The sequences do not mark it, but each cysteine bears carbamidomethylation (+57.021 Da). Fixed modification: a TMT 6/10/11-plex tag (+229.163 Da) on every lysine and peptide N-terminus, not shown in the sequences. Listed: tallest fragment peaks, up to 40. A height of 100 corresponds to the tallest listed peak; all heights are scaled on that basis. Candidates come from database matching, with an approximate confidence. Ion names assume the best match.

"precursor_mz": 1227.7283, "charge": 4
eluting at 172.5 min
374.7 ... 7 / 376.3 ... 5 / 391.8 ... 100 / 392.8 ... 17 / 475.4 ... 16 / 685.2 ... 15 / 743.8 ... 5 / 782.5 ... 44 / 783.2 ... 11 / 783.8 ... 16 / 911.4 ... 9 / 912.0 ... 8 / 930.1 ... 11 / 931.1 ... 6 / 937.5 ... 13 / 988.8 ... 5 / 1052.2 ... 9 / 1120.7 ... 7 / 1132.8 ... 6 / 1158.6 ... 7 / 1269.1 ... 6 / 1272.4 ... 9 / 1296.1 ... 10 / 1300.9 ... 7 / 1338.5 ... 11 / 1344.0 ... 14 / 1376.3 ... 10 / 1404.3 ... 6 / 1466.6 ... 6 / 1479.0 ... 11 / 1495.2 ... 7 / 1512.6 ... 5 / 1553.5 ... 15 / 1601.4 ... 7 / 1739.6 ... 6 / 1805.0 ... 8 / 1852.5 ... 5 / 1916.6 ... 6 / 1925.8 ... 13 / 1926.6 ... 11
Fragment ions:
| m/z | ion |
|---|---|
| 376.3 | y1 |
| 391.8 | y5++ |
| 475.4 | y2 |
| 685.2 | y4 |
| 743.8 | b8++ |
| 782.5 | y5 |
| 911.4 | y6 |
| 1495.2 | b20++ |
| 1805.0 | y13 |
| 1916.6 | b27-H2O++ |
| 1925.8 | b27++ |
Best candidate: KEDS(+79.97)DEDEDEEDEDDS(+79.97)DEDEDDEEEDEFEPPIVK (probable)
PTMs: phosphorylation on S4 and phosphorylation on S16
Elemental formula: C185[13C]12H292N39[15N]3O99P2
Calculated monoisotopic mass: 4906.8895 Da
Share of listed intensity explained: 47%
Bond coverage: 9 of 33
From protein: Nucleolin (Ncl, P09405)
Location: 142-175
Organism: Mus musculus

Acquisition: organism=Mus musculus. Experimental condition: material: striatum; treatment: L-DOPA; extract: phosphopeptide enrichment (Fe-NTA). The sample was digested using trypsin. Which instrument and fragmentation? Orbitrap Fusion and CID. MS2 resolution: low (0.5 m/z tolerance).